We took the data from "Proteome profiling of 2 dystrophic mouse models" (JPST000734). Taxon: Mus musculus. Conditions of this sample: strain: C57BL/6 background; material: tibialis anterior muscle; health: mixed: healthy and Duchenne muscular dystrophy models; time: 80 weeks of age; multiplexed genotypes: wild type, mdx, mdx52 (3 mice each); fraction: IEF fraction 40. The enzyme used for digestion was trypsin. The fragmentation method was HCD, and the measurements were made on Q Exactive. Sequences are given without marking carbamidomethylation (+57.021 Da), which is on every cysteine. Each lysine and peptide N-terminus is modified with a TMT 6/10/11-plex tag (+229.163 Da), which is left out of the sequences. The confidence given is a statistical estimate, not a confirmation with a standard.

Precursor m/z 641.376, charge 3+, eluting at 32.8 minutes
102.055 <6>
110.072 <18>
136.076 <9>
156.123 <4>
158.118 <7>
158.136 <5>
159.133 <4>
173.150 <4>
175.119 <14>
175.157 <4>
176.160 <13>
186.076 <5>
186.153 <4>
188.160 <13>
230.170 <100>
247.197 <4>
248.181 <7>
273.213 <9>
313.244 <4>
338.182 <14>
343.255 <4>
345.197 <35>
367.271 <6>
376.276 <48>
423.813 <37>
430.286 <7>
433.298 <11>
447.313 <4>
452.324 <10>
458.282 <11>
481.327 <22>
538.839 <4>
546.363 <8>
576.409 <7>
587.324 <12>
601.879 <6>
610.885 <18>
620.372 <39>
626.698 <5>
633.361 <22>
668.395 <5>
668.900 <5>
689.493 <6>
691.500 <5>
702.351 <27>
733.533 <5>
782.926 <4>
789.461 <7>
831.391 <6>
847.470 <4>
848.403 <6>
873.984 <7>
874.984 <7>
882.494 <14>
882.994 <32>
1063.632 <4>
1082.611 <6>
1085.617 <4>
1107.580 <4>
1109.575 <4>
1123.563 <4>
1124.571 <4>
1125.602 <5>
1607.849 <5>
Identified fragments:
m/z 376.276: y1 +K
m/z 733.533: y2 +K
m/z 367.271: y2(2+)
m/z 423.813: y3(2+) +L
m/z 452.324: y4(2+) +G
m/z 546.363: y6(2+) +ST
m/z 610.885: y7(2+) +E
m/z 668.395: y8(2+) +D
m/z 789.461: y10(2+) +IE
m/z 345.197: b1 +D
m/z 458.282: b2 +I
m/z 587.324: b3 +E
m/z 702.351: b4 +D
m/z 831.391: b5 +E
m/z 601.879: y7-H2O(2+)
m/z 430.286: a2
m/z 102.055: immonium E
m/z 230.170: tag ion
m/z 668.900: y8(2+) iso1
Ranking:
  DIEDESTGLKK | almost certain, 99%
Modified residues: only the fixed ones; Elemental formula: C75[13C]12H147N16[15N]3O28; Monoisotopic mass: 1921.0977 Da; Matched intensity: 48%; Backbone bonds with an ion: 9 of 10; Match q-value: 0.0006